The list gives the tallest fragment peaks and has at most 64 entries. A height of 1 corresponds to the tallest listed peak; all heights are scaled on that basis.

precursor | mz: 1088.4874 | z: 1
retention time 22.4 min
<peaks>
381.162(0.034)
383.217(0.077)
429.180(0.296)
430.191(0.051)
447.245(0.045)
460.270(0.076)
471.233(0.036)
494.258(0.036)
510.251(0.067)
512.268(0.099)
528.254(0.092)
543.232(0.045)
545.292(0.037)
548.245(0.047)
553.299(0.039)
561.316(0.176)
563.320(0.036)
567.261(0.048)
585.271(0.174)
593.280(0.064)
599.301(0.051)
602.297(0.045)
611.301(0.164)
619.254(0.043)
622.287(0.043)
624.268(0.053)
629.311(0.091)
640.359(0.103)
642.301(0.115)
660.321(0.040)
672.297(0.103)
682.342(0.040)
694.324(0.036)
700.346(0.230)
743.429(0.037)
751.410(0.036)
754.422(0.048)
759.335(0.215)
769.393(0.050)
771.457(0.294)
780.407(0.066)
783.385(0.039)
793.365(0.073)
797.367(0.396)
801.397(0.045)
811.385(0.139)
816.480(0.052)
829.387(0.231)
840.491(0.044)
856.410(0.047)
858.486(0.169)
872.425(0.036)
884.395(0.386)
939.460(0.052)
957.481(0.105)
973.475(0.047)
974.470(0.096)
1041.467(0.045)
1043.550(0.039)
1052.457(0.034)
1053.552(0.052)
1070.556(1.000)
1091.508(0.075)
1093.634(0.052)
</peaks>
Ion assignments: 429.18: y3 | 528.25: y4 | 585.27: y5 | 672.30: y6 | 759.34: y7 | 872.43: y8 | 973.48: y9 | 660.32: b7 | 797.37: b8 | 884.40: b9 | 567.26: y5-H2O | 543.23: b6-H2O | 642.30: b7-H2O | 856.41: a9 | 430.19: y3 13C
Hits:
- DTLSSGVHSW [near certain, 99%]
Elemental formula: C47H69N13O17; Theoretical neutral mass: 1087.4934 Da; Precursor mass error: -12.2 ppm; Matched intensity: 31%; Species: Homo sapiens
Likely also present: ETSPLTAEKL [z=1] - 460.27: y4 | 561.32: y5 | 629.31: b6 | 700.35: b7 | 771.46: y7 | 829.39: b8 | 858.49: y8 | 957.48: b9

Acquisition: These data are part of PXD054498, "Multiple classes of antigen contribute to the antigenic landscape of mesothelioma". The sample derives from Homo sapiens. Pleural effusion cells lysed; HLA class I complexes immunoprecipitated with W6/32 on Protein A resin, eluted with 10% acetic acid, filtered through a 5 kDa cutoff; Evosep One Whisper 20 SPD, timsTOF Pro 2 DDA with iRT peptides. Recorded for this sample: material: pleural effusion cells; clinical group: epithelioid malignant pleural mesothelioma; extract: HLA class I peptides (W6/32 immunoprecipitation). Digestion enzyme: none used. The peptides were measured on Bruker Daltonics timsTOF series.